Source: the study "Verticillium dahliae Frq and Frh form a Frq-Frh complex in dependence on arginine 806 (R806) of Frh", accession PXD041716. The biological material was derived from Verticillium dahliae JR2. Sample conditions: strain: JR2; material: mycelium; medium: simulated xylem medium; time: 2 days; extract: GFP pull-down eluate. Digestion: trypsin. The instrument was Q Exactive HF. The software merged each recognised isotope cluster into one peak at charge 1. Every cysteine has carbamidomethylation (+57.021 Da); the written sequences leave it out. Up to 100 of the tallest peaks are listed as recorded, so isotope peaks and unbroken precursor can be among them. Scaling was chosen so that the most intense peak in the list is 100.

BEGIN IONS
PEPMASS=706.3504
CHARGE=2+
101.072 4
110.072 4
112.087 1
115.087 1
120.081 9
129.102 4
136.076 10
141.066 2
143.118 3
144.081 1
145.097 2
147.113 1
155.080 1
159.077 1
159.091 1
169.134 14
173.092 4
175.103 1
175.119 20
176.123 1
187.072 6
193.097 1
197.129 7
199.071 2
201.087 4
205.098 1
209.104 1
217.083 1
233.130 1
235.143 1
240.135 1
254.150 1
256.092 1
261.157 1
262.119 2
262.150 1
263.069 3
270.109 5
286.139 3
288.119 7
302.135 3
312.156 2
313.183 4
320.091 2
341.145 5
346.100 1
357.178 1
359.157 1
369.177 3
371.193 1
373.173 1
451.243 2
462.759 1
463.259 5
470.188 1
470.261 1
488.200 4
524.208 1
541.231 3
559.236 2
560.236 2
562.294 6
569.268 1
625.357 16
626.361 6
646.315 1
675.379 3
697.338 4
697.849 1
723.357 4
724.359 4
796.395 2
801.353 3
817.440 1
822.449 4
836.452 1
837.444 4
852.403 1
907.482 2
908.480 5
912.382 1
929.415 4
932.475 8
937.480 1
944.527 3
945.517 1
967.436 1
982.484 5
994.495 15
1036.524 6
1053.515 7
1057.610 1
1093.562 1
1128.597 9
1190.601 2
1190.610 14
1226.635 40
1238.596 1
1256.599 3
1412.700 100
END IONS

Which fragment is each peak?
{"175.12": "y1 +R", "625.36": "y4 +FFR", "462.76": "y7^2+ +ALD", "187.07": "b2 +AD", "288.12": "b3 +T", "359.16": "b4 +A", "488.20": "b5 +E", "559.24": "b6 +A", "723.36": "y5-NH3", "907.48": "y7-NH3", "1036.52": "y8-NH3", "270.11": "b3-H2O", "341.15": "b4-H2O", "470.19": "b5-H2O", "541.23": "b6-H2O", "159.08": "a2", "302.14": "int(TAE)", "373.17": "int(TAEA)", "451.24": "int(FFR)", "112.09": "imm. R-NH3", "120.08": "imm. F", "176.12": "y1 13C", "626.36": "y4 13C"}

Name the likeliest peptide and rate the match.
ADTAEALDFFRR - 99%